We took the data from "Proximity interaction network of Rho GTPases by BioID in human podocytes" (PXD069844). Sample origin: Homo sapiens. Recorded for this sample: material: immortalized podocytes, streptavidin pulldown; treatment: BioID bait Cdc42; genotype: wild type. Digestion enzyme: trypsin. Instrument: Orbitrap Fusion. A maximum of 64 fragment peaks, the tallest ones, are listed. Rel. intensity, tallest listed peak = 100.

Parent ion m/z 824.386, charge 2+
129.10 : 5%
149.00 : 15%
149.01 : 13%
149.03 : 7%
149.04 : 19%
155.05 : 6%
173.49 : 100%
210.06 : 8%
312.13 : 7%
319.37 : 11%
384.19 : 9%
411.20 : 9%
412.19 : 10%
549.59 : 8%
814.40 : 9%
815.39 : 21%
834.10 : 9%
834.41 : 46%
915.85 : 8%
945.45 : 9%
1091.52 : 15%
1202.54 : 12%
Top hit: QNSVQEQPGTAC(cm)LSK
Chance of being right: 60%
Competing matches: anything else 40%
Precursor neutral mass: 1646.757 Da
What each peak is: 834.41: y8 | 1091.52: y10 | 129.10: y1-H2O | 945.45: y9-NH3 | 1202.54: y11-NH3 | 312.13: b3-H2O | 411.20: b4-H2O | 412.19: b4-NH3 | 815.39: precursor-H2O++ | 384.19: internal-QPGT